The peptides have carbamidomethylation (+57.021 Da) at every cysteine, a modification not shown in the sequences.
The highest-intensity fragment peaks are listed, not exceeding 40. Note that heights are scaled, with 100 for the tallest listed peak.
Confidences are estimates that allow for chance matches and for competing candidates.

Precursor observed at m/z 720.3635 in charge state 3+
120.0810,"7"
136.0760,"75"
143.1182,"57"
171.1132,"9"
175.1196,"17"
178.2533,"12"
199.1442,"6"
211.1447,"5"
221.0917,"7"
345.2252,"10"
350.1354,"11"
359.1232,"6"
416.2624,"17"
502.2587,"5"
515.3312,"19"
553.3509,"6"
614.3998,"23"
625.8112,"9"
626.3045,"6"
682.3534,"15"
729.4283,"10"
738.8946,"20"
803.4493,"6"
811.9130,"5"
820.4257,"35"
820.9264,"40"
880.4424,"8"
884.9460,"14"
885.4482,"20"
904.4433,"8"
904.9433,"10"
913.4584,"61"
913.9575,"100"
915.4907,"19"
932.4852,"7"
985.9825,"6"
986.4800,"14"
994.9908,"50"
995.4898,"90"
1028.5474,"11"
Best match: GIYGEYLINAQGEDVVAGIR, carrying a sodium ion in place of a proton (+21.982 Da) at an undetermined site (confidence 0.90)
Observed mass: 2158.069 Da
Fragment assignments:
175.1196 y1
345.2252 y3
416.2624 y4
515.3312 y5
614.3998 y6
729.4283 y7
625.8112 y12++
682.3534 y13++
738.8946 y14++
820.4257 y15++
884.9460 y16++
913.4584 y17++
994.9908 y18++
171.1132 b2
811.9130 y15-NH3++
904.9433 y17-NH3++
985.9825 y18-H2O++
986.4800 y18-NH3++
143.1182 a2
199.1442 int(VV)
221.0917 int(YG)
350.1354 int(YGE)
136.0760 Imm-Y
820.9264 y15++ M+1
885.4482 y16++ M+1
913.9575 y17++ M+1
995.4898 y18++ M+1

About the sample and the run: This one is from Moorella thermoacetica ATCC 39073. The sample: strain: ATCC 39073. The peptides result from digestion with trypsin. Measured on Orbitrap Fusion Lumos (HCD).